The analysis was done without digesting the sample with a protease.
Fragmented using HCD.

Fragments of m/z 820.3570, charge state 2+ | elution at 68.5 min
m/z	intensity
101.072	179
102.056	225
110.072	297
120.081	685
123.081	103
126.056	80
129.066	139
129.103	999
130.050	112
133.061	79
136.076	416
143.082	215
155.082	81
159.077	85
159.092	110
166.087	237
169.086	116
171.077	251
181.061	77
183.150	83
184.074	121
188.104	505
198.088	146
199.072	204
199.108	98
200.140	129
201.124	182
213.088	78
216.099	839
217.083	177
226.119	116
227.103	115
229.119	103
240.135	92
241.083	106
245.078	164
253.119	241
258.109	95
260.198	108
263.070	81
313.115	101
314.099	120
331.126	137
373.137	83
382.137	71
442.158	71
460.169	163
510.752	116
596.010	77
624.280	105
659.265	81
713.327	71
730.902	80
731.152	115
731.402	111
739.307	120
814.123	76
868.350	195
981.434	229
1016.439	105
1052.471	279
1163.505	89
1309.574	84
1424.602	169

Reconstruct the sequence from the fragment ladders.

The neutral mass calculated from the precursor m/z 820.3570 and charge 2+ is 1638.699 Da.

Here is the y series, read from the C-terminus and starting from water plus a proton (19.018):
y1 166.087: +147.069 = F
y2 253.119: +87.032 = S
y ion 624.280: +371.161 = a stretch of undetermined residues
y ion 739.307: +115.027 = D
y ion 868.350: +129.043 = E
y ion 981.434: +113.084 = L/I
y ion 1052.471: +71.037 = A
y ion 1309.574: +257.103 = a mass that would fit A + W, or E + Q
y ion 1424.602: +115.028 = D
Step from the final y ion to the whole peptide (MH+): 215.10 = a mass that would fit N + T, or Q + S

We read the b series from the N-terminus, starting from a proton (1.007):
b2 216.099: +215.092 = a mass that would fit N + T, or Q + S
b3 331.126: +115.027 = D
b4 460.169: +129.043 = E
b6 659.265: +199.096 = a mass that would fit A + Q

b 460.169 plus y 1052.471 differs from the neutral mass plus two protons by 128.07 = Q

Sequence with mass gaps: {215.092}DEQALED{371.161}SF. L stands for leucine or isoleucine, which have the same mass.

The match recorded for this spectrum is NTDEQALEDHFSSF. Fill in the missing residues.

215.092 Da is NT, whose residues add up to 215.091.
371.161 Da is HFS, whose residues add up to 371.159.
Total: 1638.680 Da calculated, 1638.699 Da from the precursor.

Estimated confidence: 99%
Interpreted peaks: 166.09 (y1 +F) | 253.12 (y2 +S) | 624.28 (y5 +HFS) | 739.31 (y6 +D) | 868.35 (y7 +E) | 981.43 (y8 +L) | 1052.47 (y9 +A) | 1309.57 (y11 +EQ) | 1424.60 (y12 +D) | 216.10 (b2 +NT) | 331.13 (b3 +D) | 460.17 (b4 +E) | 659.27 (b6 +QA) | 1163.51 (y10-NH3) | 198.09 (b2-H2O) | 199.07 (b2-NH3) | 313.12 (b3-H2O) | 314.10 (b3-NH3) | 442.16 (b4-H2O) | 188.10 (a2) | 217.08 (internal-TD) | 245.08 (internal-DE) | 258.11 (internal-EQ) | 373.14 (internal-DEQ) | 382.14 (internal-EDH) | 101.07 (imm. Q) | 102.06 (imm. E) | 110.07 (imm. H) | 120.08 (imm. F)